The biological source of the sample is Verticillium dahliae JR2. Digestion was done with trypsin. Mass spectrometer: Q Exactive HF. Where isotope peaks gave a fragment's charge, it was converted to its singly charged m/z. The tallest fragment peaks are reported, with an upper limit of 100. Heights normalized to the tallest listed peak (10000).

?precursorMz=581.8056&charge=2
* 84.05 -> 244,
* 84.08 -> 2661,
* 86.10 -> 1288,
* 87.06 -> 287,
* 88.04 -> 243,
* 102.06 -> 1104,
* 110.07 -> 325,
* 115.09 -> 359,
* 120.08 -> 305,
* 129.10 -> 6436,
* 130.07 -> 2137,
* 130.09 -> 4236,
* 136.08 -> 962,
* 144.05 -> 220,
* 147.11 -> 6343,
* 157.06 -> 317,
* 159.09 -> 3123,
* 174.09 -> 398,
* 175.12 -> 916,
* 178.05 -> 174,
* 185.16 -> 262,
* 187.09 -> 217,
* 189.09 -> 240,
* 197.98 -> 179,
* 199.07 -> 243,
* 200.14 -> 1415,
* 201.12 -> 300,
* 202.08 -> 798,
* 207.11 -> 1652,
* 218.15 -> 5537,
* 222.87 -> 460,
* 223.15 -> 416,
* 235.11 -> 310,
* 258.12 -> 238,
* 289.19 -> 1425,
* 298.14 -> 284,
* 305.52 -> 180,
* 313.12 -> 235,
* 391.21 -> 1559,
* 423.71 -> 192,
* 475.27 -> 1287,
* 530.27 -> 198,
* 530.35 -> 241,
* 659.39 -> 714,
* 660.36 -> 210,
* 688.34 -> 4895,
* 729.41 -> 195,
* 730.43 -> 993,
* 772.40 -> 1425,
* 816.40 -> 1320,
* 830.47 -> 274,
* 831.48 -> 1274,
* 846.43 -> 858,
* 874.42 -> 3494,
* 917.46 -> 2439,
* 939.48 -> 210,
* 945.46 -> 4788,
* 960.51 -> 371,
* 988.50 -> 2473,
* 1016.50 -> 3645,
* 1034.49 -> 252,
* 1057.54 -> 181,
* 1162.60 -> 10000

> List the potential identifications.
SFRPAEWAAK
ID confidence: confident
Close rivals: nothing close

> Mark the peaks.
84.05 [immonium E-H2O], 84.08 [immonium K-NH3], 102.06 [immonium E], 120.08 [immonium F], 129.10 [y1-H2O+], 130.09 [y1-NH3+], 147.11 [y1+], 159.09 [immonium W], 200.14 [y2-H2O+], 201.12 [y2-NH3+], 207.11 [a2+], 218.15 [y2+], 235.11 [b2+], 258.12 [int(WA)], 289.19 [y3+], 298.14 [int(PAE)], 391.21 [b3+], 475.27 [y4+], 688.34 [b6+], 772.40 [y7+], 846.43 [a7+], 874.42 [b7+], 917.46 [a8+], 945.46 [b8+], 988.50 [a9+], 1016.50 [b9+], 1162.60 [precursor+]

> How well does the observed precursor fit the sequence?
Compared with the calculated m/z (581.8038), the error amounts to +3.1 ppm.

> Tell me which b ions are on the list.
b2, b3, b6, b7, b8 and b9.

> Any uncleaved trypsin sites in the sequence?
No site was missed.

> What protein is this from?
Phosphatidylethanolamine-binding protein (BJF96_g6221, A0A2J8FCZ7), residues 169 to 178.